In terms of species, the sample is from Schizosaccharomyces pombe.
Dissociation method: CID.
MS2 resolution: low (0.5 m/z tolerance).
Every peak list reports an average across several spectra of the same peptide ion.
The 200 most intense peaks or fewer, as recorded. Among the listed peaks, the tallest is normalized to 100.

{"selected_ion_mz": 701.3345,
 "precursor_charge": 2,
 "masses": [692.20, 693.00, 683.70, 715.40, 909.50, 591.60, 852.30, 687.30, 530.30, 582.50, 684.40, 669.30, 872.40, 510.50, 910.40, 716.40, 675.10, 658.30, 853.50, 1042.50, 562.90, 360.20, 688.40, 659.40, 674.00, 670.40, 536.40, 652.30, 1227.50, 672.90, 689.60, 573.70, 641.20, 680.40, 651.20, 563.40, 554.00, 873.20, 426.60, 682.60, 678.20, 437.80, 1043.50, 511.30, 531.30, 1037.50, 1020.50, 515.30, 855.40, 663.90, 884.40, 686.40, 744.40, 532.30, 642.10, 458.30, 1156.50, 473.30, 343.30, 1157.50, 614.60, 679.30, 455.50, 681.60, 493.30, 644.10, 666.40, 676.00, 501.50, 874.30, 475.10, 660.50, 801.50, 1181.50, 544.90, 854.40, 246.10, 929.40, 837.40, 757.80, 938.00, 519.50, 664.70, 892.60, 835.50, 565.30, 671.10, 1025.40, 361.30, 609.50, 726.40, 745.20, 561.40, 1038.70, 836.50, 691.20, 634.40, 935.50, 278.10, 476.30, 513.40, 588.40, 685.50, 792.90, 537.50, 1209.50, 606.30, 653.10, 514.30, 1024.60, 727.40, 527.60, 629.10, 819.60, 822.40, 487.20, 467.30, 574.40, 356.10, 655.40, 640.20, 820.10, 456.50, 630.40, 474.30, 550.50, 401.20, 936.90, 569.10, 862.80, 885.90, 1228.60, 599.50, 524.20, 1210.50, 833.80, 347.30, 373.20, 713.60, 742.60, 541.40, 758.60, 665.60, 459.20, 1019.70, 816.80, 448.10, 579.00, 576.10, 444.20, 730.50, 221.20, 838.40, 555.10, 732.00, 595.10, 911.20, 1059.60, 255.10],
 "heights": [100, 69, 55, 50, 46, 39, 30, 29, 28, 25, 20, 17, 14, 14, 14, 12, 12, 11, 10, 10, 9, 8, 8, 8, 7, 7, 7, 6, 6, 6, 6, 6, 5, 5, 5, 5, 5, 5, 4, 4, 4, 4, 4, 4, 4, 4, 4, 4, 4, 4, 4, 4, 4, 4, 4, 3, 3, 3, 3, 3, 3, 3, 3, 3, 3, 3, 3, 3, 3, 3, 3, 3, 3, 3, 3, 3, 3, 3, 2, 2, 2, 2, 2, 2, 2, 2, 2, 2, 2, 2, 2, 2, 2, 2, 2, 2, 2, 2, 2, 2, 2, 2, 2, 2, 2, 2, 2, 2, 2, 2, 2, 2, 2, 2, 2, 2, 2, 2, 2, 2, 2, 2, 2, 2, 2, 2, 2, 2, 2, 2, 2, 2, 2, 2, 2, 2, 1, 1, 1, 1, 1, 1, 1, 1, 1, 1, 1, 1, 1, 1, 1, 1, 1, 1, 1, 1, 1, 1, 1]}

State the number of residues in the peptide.
14 amino acid residues.

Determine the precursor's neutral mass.
With 1.00728 as the proton mass, (m/z − 1.00728) × 2 = 1400.654 Da.

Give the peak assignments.
692.20 precursor-H2O 2+, 715.40 y7, 909.50 y9, 591.60 y12 2+, 852.30 y8, 687.30 b7, 530.30 y5, 582.50 y12-H2O 2+, 669.30 b7-H2O, 872.40 b9, 910.40 y9 iso1, 716.40 y7 iso1, 658.30 y6, 1042.50 b11, 562.90 y11 2+, 360.20 y3, 688.40 b7 iso1, 670.40 b7-H2O iso1, 1227.50 b13, 1043.50 b11 iso1, 531.30 y5 iso1, 1037.50 y10, 1020.50 y10-NH3, 855.40 b9-NH3, 744.40 b8, 1156.50 b12, 473.30 y4, 1157.50 b12 iso1, 493.30 b5, 1181.50 y12, 246.10 y2, 929.40 b10, 361.30 y3 iso1, 726.40 b8-H2O, 1038.70 y10 iso1, 278.10 b3, 1228.60 b13 iso1

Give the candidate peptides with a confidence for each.
GYGSQGHGQGLNAR
ID confidence: 99%
Not ruled out: none found

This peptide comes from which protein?
Probable ketol-acid reductoisomerase, mitochondrial (ilv5, P78827), residues 91 to 104.

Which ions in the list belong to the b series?
b3, b5, b7, b8, b9, b10, b11, b12 and b13.